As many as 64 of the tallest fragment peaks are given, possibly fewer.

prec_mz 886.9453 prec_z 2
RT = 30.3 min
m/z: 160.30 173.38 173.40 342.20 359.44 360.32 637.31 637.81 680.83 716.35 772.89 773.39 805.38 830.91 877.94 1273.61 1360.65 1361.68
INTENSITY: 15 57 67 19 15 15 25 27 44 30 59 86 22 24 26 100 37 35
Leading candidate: no peptide assigned

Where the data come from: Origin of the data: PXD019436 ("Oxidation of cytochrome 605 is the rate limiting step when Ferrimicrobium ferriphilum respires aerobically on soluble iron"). Species sampled: Ferrimicrobium acidiphilum DSM 19497. Experimental condition: run type: fraction series; strain: DSM 19497; material: cells; fraction: basic reverse phase fraction 07. Proteolysis: trypsin. Which instrument and fragmentation? Orbitrap Fusion and HCD.